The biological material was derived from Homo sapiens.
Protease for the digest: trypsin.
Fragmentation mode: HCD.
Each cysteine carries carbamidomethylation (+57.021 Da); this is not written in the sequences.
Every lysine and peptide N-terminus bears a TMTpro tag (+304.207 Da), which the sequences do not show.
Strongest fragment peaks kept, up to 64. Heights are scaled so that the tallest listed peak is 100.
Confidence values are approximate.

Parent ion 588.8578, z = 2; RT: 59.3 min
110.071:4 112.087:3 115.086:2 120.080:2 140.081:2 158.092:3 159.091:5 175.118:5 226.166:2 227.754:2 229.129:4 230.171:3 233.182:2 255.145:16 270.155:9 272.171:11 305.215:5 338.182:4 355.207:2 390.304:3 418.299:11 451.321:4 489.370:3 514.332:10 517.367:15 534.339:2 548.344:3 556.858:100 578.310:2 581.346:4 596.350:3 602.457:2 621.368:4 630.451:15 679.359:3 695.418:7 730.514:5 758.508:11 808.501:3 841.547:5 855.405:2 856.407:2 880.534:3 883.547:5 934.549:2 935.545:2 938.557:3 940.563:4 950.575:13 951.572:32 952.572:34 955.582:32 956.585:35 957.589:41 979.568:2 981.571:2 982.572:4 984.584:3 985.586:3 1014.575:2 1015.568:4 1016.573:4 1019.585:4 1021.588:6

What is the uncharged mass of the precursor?
1175.701 Da, obtained as 2 × (m/z − 1.00728).

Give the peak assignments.
mz,ion
112.087,immonium R-NH3
158.092,y1-NH3
175.118,y1
255.145,y2-NH3
272.171,y2
305.215,tag ion
355.207,y3-CH4SO
390.304,a1
418.299,b1
489.370,a2
517.367,b2
556.858,precursor-CH4SO^2
596.350,y5-CH4SO
602.457,a3
630.451,b3
695.418,y6-CH4SO
730.514,a4
758.508,b4
841.547,b5-CH4SO
984.584,b6-H2O
985.586,b6-H2O M+1

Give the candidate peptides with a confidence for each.
LVLQM[Oxidation]PR (0.98)

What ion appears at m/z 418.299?
For m/z 418.299, the assignment is b1: the first residue (L), charge 1+.

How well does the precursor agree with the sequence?
The deviation from the calculated m/z of 588.8583 is -0.9 ppm.

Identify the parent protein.
Elongator complex protein 1 (ELP1, O95163), residues 707 to 713.

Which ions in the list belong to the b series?
b1, b2, b3 and b4.